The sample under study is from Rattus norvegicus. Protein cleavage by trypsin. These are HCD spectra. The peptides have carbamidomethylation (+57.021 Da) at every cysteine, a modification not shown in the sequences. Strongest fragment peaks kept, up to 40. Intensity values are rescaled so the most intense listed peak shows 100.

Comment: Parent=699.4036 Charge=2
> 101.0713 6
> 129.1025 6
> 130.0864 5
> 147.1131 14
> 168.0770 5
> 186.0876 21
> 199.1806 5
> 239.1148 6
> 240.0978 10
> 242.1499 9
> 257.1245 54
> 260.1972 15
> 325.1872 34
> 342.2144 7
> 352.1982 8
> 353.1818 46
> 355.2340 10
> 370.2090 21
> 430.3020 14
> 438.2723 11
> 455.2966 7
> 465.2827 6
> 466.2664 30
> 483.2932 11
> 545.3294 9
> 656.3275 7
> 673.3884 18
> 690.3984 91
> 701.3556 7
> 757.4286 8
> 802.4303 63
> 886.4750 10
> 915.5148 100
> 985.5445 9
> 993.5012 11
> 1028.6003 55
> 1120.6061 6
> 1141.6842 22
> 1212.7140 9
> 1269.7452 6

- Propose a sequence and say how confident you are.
  QGALLLEQDGIIK (prob. 0.99)

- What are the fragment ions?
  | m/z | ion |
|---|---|
| 101.07 | a1 |
| 129.10 | y1-H2O |
| 130.09 | y1-NH3 |
| 147.11 | y1 |
| 168.08 | b2-H2O |
| 186.09 | b2 |
| 239.11 | b3-H2O |
| 240.10 | b3-NH3 |
| 242.15 | internal GAL |
| 257.12 | b3 |
| 260.20 | y2 |
| 342.21 | a4 |
| 352.20 | b4-H2O |
| 353.18 | b4-NH3 |
| 355.23 | internal GALL |
| 370.21 | b4 |
| 430.30 | y4 |
| 455.30 | a5 |
| 465.28 | b5-H2O |
| 466.27 | b5-NH3 |
| 483.29 | b5 |
| 545.33 | y5 |
| 673.39 | y6 |
| 690.40 | parent-H2O++ |
| 802.43 | y7 |
| 915.51 | y8 |
| 1028.60 | y9 |
| 1120.61 | b11-H2O |
| 1141.68 | y10 |
| 1212.71 | y11 |
| 1269.75 | y12 |

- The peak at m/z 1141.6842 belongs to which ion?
  The peak at m/z 1141.6842 is assigned to y10, which represents the last 10 residues (LLLEQDGIIK), charge 1+.

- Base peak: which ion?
  m/z 915.5148 = y8; the last 8 residues (LEQDGIIK), charge 1+.

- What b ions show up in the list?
  b2, b3, b4 and b5.

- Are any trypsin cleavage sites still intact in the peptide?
  Missed cleavages: none.